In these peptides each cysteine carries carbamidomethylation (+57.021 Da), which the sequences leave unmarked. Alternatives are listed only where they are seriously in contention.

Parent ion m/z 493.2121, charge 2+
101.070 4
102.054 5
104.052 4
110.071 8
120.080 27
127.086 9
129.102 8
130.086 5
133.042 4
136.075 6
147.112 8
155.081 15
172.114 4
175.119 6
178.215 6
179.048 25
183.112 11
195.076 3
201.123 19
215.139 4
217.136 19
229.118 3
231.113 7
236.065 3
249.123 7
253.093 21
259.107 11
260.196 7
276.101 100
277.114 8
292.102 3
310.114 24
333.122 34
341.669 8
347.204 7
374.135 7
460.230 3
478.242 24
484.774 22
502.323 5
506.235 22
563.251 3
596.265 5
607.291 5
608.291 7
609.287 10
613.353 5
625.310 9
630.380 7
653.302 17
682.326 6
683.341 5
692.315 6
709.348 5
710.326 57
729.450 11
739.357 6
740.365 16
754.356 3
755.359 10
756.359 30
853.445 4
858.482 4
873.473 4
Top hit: DHGPVFGPC (near certain)
Mods: only the fixed ones; Chemical formula: C43H60N12O13S; Precursor error: -2.7 ppm; Cleavages seen: 6 of 8; Peptide ends: one end was not made by the enzyme; Order not shown by the fragments: D1-H2, P4-V5
Identified fragments:
101.070 4 n/a
102.054 5 n/a
104.052 4 n/a
110.071 8 imm(H)
120.080 27 imm(F)
127.086 9 internal-GP-CO
129.102 8 n/a
130.086 5 n/a
133.042 4 imm(C(cam))
136.075 6 n/a
147.112 8 n/a
155.081 15 internal-GP
172.114 4 n/a
175.119 6 n/a
178.215 6 n/a
179.048 25 y(1)+
183.112 11 n/a
195.076 3 n/a
201.123 19 n/a
215.139 4 n/a
217.136 19 n/a
229.118 3 n/a
231.113 7 n/a
236.065 3 n/a
249.123 7 n/a
253.093 21 b(2)+
259.107 11 n/a
260.196 7 n/a
276.101 100 y(2)+
277.114 8 n/a
292.102 3 b(3)-H2O+
310.114 24 b(3)+
333.122 34 y(3)+
341.669 8 n/a
347.204 7 n/a
374.135 7 n/a
460.230 3 n/a
478.242 24 a(5)+
484.774 22 n/a
502.323 5 n/a
506.235 22 b(5)+
563.251 3 n/a
596.265 5 n/a
607.291 5 n/a
608.291 7 n/a
609.287 10 n/a
613.353 5 n/a
625.310 9 a(6)+
630.380 7 n/a
653.302 17 b(6)+
682.326 6 a(7)+
683.341 5 n/a
692.315 6 b(7)-H2O+
709.348 5 n/a
710.326 57 b(7)+
729.450 11 n/a
739.357 6 n/a
740.365 16 n/a
754.356 3 n/a
755.359 10 n/a
756.359 30 n/a
853.445 4 n/a
858.482 4 n/a
873.473 4 n/a

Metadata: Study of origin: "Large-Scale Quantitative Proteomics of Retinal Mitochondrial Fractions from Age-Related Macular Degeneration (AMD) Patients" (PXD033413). Species: Homo sapiens. Sample details: material: retinal pigment epithelium, organelle-enriched fraction; clinical group: no AMD (Minnesota Grading System stage 1). The digestion used trypsin. The instrument in this experiment was Orbitrap Fusion Lumos.